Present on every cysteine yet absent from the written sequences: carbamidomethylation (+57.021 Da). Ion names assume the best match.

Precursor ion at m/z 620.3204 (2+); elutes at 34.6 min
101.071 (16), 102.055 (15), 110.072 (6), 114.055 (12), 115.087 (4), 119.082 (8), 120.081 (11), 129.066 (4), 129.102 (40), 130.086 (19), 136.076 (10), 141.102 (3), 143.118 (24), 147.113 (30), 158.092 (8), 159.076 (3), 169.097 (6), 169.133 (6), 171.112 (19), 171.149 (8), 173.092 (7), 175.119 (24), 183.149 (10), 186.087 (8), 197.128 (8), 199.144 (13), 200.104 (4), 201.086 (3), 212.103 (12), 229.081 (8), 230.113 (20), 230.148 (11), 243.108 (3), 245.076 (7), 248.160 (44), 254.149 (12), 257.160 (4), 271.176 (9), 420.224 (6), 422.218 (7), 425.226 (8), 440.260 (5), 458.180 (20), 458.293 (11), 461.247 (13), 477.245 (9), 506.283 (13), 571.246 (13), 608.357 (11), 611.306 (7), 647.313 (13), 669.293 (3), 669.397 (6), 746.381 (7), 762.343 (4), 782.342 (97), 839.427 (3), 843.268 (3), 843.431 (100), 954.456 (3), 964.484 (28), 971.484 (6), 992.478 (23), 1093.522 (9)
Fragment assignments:
102.055 imm E
114.055 b1
129.102 y1-H2O
130.086 y1-NH3
147.113 y1
201.086 a2
229.081 b2
230.148 y2-H2O
248.160 y2
425.226 int GRPN
458.293 y4
506.283 y9(2+)
571.246 b5
669.397 y6
782.342 b7
964.484 a9
992.478 b9
1093.522 b10
Peptide call: (ac)-ADEGRPNPITK [99%]
Modifications: acetylation on the N-terminus
Elemental formula: C52H86N16O19
Monoisotopic mass: 1238.6255 Da
Error: +0.6 ppm
Share of listed intensity explained: 44%
Cleavages seen: 6 of 10
Observed mass: 1238.626 Da

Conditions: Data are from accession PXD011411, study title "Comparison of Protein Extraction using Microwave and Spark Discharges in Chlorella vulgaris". Species sampled: Chlorella vulgaris. Proteolysis was carried out with trypsin. MS/MS on Q Exactive, fragmentation by HCD.